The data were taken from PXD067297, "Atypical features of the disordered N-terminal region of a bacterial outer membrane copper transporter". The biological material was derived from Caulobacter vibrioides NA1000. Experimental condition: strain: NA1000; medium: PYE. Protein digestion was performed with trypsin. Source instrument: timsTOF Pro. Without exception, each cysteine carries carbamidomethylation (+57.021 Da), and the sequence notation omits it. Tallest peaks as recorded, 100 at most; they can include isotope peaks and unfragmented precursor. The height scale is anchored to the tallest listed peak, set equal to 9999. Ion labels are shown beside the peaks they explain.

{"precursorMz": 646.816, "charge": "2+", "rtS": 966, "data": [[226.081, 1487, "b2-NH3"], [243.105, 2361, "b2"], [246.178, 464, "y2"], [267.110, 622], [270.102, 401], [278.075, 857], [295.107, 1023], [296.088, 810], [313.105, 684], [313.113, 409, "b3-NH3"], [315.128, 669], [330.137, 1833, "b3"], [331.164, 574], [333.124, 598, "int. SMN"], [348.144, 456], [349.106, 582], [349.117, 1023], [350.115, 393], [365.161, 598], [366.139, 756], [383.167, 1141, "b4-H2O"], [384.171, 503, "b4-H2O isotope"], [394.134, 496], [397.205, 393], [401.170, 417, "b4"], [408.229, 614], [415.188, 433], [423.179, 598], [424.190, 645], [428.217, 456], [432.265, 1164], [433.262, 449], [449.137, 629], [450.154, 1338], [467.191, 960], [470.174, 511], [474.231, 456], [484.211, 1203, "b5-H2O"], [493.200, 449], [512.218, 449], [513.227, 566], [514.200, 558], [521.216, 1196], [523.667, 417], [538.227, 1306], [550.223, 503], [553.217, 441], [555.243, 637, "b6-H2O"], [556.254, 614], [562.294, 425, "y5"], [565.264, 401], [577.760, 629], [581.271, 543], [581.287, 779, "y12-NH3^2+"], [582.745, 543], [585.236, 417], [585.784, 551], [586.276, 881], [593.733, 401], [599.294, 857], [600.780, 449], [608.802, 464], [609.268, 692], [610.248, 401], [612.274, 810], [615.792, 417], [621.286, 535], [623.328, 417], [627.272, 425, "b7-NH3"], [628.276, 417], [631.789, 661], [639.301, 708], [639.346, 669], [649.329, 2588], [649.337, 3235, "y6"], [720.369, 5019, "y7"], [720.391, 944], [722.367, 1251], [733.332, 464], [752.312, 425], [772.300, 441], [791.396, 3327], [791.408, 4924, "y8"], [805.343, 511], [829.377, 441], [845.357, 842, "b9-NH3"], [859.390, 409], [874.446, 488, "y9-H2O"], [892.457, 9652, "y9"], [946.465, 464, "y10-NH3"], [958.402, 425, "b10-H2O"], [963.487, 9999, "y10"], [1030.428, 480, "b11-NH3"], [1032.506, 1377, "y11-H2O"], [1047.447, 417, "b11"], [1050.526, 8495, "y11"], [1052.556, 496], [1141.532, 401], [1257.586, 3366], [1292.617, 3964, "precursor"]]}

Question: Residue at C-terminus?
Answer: Lysine, symbol K.

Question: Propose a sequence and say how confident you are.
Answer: NQSATAASMNAVK
Match confidence: 99%

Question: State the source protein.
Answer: Flagellin FljK (fljK, P18913), residues 54 to 66.

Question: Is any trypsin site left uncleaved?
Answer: No.

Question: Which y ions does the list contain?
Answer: y2, y5, y6, y7, y8, y9, y10 and y11.